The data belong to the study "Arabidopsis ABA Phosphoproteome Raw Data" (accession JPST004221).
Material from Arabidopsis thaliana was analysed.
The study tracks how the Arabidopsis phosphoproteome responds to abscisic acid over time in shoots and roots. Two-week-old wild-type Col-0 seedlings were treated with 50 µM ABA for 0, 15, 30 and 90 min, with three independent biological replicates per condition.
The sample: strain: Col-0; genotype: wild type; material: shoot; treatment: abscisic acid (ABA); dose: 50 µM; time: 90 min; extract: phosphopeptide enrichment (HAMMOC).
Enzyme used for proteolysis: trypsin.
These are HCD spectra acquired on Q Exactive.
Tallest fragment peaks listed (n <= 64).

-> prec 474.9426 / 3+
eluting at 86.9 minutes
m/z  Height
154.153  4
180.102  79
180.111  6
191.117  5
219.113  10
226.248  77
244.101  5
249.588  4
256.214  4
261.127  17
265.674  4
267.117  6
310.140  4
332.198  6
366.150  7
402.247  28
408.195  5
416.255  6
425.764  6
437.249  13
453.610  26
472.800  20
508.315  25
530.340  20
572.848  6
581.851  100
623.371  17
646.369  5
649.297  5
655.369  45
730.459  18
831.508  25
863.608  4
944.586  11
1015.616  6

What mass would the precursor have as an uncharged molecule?
The value is 1421.806 Da, the product of (m/z − 1.00728) and 3.

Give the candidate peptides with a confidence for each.
  IM[Oxidation]FALTSIKGIGR | 99%

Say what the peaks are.
581.851 y11^2
655.369 y12^2
402.247 y4
453.610 precursor-CH4SO^3
508.315 y10^2
831.508 y8
530.340 y5
472.800 y9^2
730.459 y7
261.127 b2
623.371 y12-CH4SO^2
437.249 y12^3
944.586 y9
219.113 FA internal
366.150 M[Oxidation]FA internal
572.848 y11-H2O^2
416.255 y8^2
1015.616 y10
332.198 FAL internal
191.117 FA-CO internal
408.195 b3
646.369 y12-H2O^2
265.674 y5^2